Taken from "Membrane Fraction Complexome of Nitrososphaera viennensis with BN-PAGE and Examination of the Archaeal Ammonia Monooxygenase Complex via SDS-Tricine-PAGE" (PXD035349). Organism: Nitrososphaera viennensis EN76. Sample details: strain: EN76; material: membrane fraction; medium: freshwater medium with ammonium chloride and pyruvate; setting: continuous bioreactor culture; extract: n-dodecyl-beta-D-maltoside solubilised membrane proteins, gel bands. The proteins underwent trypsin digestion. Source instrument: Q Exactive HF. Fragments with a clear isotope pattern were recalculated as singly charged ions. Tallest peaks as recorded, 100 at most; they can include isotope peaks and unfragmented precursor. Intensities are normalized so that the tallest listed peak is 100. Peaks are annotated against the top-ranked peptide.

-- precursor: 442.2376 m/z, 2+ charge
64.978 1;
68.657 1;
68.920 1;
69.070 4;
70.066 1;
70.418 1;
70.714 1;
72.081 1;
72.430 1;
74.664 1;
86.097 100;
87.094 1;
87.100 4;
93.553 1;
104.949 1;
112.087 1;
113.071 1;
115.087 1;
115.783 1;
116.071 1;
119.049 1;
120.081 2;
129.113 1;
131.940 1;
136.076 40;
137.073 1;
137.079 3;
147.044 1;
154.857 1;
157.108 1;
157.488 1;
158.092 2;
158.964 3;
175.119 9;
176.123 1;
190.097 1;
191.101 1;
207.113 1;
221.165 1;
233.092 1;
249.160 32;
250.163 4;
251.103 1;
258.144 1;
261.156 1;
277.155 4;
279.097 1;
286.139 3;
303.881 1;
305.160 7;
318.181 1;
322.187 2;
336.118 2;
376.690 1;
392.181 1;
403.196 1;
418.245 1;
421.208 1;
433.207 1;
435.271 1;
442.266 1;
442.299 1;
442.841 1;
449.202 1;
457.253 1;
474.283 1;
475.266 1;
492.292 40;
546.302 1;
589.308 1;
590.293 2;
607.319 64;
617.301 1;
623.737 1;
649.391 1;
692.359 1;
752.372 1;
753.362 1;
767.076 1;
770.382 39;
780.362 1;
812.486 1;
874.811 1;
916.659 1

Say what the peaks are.
y1+ +R	175.119
y2+ +F	322.187
y3+ +L	435.271
y4+ +G	492.292
y5+ +D	607.319
y6+ +Y	770.382
b2+ +IY	277.155
b3+ +D	392.181
b4+ +G	449.202
y1-H2O+	157.108
y1-NH3+	158.092
y2-NH3+	305.160
y3-NH3+	418.245
y4-H2O+	474.283
y4-NH3+	475.266
y5-H2O+	589.308
y5-NH3+	590.293
y6-H2O+	752.372
y6-NH3+	753.362
y6-H2O++	376.690
a2+	249.160
a4+	421.208
internal YD-CO	251.103
internal YD	279.097
internal DGL	286.139
internal GLF	318.181
internal YDG	336.118
internal DGLF	433.207
imm L/I	86.097
imm R-NH3	112.087
imm F	120.081
imm R	129.113
imm Y	136.076
imm L/I 13C	87.100
imm Y 13C	137.079
y1+ 13C	176.123
a2+ 13C	250.163

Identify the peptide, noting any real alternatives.
1. IYDGLFR 99%

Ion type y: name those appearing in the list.
y1, y2, y3, y4, y5 and y6.

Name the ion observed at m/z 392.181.
The peak at m/z 392.181 is assigned to b3+, which represents the first 3 residues (IYD), charge 1+.

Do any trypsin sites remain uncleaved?
None were missed.

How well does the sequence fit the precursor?
By calculation the m/z is 442.2373, which means an error of +0.8 ppm.